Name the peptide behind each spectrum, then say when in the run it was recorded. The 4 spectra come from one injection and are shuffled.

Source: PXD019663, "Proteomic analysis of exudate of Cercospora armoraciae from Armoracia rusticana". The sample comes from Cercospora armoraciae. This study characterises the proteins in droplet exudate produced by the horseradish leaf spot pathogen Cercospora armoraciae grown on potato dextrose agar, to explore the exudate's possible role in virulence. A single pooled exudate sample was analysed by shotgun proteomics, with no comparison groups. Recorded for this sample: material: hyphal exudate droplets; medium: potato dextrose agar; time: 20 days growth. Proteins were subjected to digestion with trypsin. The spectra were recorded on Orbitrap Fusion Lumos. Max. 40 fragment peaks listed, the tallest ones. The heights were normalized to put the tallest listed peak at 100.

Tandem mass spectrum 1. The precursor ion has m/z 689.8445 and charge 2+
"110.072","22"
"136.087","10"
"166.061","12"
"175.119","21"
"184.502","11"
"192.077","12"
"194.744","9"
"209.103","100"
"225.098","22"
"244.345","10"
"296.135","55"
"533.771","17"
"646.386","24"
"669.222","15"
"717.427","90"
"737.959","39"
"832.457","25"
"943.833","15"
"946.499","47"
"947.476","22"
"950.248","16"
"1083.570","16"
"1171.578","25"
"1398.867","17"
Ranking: {"AHSHNN[Deamidated]AGTVTLR": "almost certain"}
Matched peaks: immonium H (110.072); y1 (175.119); b2 (209.103); int(HS) (225.098); b3 (296.135); y10-NH3++ (533.771); y6 (646.386); y7 (717.427); y8 (832.457); y9 (946.499); y10 (1083.570)
tR = 34.7 min

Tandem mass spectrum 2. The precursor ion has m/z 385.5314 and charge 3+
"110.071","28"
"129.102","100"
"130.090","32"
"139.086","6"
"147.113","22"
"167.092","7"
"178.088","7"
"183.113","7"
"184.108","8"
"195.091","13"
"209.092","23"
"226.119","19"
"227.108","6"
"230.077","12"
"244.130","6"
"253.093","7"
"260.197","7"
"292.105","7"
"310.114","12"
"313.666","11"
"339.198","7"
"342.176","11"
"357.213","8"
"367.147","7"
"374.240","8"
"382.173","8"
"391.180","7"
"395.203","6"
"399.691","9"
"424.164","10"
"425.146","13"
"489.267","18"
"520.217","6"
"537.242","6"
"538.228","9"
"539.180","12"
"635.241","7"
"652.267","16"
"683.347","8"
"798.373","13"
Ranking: {"DKLN[Deamidated]GHDNLK": "almost certain"}
Matched peaks: immonium H (110.071); y1-H2O (129.102); y1 (147.113); b2-H2O (226.119); b2 (244.130); y2 (260.197); int(N[Deamidated]GH) (310.114); y5++ (313.666); y6++ (342.176); b3 (357.213); y3 (374.240); b7-H2O++ (382.173); b7++ (391.180); y7++ (399.691); y4 (489.267); y6 (683.347); y7 (798.373)
tR = 30.1 min

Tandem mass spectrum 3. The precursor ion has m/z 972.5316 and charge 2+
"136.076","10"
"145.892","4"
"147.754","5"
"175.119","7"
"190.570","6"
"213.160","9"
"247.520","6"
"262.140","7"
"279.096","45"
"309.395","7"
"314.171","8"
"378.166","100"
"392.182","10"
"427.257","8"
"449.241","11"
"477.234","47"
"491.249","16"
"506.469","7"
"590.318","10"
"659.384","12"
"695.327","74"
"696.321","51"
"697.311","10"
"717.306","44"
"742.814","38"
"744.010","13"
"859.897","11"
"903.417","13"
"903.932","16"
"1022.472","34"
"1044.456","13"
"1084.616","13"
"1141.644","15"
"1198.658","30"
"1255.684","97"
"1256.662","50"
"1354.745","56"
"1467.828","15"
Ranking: {"YDVVIVGGGPAGLSAASALAR": "almost certain"}
Matched peaks: immonium Y (136.076); y1 (175.119); int(VI) (213.160); b2 (279.096); int(DVV) (314.171); b3 (378.166); int(DVVI) (427.257); a4 (449.241); b4 (477.234); b5 (590.318); y7 (659.384); y12 (1084.616); y13 (1141.644); b13 (1198.658); y15 (1255.684); y16 (1354.745); y17 (1467.828)
tR = 107.1 min

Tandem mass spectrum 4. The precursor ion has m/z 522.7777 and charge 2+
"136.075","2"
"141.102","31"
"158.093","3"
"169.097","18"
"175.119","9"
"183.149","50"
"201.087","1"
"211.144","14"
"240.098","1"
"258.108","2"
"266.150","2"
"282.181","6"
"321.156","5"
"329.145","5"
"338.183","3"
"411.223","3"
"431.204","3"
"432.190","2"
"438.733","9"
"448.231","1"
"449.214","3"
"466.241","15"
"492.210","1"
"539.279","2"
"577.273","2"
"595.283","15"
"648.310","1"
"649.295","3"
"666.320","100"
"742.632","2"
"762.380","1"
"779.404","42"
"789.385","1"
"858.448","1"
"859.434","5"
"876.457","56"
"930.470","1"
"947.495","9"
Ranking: {"PAPIAEQYR": "almost certain"}
Matched peaks: immonium Y (136.075); a2 (141.102); y1-NH3 (158.093); b2 (169.097); y1 (175.119); int(PI-CO) (183.149); int(AE) (201.087); int(PI) (211.144); int(EQ-H2O) (240.098); int(EQ) (258.108); b3 (266.150); int(API) (282.181); y2-NH3 (321.156); int(AEQ) (329.145); y2 (338.183); int(PIAE) (411.223); y7++ (438.733); y3-H2O (448.231); y3-NH3 (449.214); y3 (466.241); int(AEQY) (492.210); int(PIAEQ) (539.279); y4-H2O (577.273); y4 (595.283); y5-H2O (648.310); y5-NH3 (649.295); y5 (666.320); y6-NH3 (762.380); y6 (779.404); y7-H2O (858.448); y7-NH3 (859.434); y7 (876.457); y8-NH3 (930.470); y8 (947.495)
tR = 48.8 min